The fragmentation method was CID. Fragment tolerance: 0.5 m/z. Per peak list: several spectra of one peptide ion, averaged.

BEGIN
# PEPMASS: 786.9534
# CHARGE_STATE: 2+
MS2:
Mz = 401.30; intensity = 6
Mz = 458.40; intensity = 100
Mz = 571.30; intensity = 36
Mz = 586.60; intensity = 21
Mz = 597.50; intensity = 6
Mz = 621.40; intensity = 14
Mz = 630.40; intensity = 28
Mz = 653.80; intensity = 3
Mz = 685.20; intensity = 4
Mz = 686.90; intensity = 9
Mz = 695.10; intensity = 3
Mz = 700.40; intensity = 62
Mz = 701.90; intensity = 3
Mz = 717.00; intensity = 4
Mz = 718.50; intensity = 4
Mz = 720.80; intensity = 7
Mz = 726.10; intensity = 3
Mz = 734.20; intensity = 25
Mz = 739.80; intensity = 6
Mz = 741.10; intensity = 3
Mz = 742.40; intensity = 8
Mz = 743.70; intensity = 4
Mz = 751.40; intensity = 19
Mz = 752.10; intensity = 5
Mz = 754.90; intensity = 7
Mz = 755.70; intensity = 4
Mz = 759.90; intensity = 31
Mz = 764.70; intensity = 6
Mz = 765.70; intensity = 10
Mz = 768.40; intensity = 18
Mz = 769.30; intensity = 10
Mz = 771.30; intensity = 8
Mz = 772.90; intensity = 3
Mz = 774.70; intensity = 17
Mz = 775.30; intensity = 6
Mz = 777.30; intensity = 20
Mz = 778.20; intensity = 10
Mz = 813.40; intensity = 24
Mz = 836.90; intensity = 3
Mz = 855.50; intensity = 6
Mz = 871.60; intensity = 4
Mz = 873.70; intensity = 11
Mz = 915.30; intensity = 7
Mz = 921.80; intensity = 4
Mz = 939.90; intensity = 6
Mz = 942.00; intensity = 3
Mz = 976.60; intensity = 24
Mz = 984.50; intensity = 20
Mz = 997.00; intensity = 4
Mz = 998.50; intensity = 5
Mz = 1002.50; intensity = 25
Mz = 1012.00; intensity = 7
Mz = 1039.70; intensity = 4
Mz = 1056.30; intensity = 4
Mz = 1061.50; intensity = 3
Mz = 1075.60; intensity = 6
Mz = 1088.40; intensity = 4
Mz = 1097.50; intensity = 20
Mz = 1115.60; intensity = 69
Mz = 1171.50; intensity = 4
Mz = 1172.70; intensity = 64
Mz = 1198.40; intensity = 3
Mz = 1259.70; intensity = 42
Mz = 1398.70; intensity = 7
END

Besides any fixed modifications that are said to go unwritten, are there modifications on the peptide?
No, there is none to report.

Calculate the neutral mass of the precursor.
A neutral mass of 1571.892 Da follows from (m/z − 1.00728) × 2.

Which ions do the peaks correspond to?
y4 at 458.40, y5 +L at 571.30, y6 +E at 700.40, y7 +L at 813.40, y8 +Y at 976.60, y9 +V at 1075.60, y10 +P at 1172.70, y11 +S at 1259.70, y11++ at 630.40, y12++ +I at 686.90, b4 at 401.30, b6 +PV at 597.50, b8 +YL at 873.70, b9 +E at 1002.50, b10 +L at 1115.60, b13 +PSV at 1398.70, y11-H2O++ at 621.40, b7-H2O at 742.40, b8-H2O at 855.50, b9-H2O at 984.50, b10-H2O at 1097.50

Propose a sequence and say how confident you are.
SLISPVYLELPSVR 0.99

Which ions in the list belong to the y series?
y4, y5, y6, y7, y8, y9, y10, y11 and y12.

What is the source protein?
Mediator of RNA polymerase II transcription subunit 27 (med27, Q10477), residues 232 to 245.

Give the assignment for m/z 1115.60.
The peak at m/z 1115.60 comes from b10, that is, the first 10 residues (SLISPVYLEL), charge 1+.

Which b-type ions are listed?
b4, b6, b8, b9, b10 and b13.